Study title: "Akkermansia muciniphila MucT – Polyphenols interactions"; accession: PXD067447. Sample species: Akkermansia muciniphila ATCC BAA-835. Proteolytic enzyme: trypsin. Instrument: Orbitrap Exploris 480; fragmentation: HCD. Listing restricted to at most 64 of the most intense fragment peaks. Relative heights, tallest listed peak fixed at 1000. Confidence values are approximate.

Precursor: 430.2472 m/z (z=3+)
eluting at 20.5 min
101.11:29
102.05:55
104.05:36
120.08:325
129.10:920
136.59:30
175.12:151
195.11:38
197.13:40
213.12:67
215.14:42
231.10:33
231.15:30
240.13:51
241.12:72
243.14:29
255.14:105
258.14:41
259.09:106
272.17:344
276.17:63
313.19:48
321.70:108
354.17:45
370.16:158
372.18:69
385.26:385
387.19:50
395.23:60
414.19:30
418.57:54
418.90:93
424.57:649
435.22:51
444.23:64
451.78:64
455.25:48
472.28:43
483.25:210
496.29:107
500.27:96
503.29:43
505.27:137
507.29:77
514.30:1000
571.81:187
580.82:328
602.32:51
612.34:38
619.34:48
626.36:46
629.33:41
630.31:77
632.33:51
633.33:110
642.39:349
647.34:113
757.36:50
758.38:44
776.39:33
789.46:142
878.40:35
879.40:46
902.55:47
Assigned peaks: y1 175.12, y2 272.17, y2++ 136.59, y3 385.26, y4 514.30, y5 642.39, y5++ 321.70, y6 789.46, y6++ 395.23, y7 902.55, y7++ 451.78, y9++ 580.82, b2 258.14, b3 387.19, b4 500.27, b5 647.34, y2-NH3 255.14, y4-H2O 496.29, y5-NH3++ 313.19, y8-H2O++ 507.29, y9-H2O++ 571.81, b2-H2O 240.13, b2-NH3 241.12, b3-NH3 370.16, b4-NH3 483.25, b5-H2O 629.33, b5-NH3 630.31, b7-NH3++ 444.23, a1 101.11, a4 472.28, a5 619.34, precursor-NH3+++ 424.57, EL-CO internal 215.14, EE-CO internal 231.10, EL internal 243.14, EE internal 259.09, FK internal 276.17, EEL-H2O internal 354.17, EEL internal 372.18, immonium E 102.05, immonium F 120.08
Sequence: KEELFKELPR (99%)
Mods: none; Molecular formula: C59H97N15O17; Calculated mass: 1287.7187 Da; Explained intensity: 74%; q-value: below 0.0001; Residues whose order the peaks leave open: none
Apparently also in the isolation window: IIRENVLDMEEARK, 4+, precursor 429.73. Ions: y4 503.29, b5 626.36, y5 632.33, y7 878.40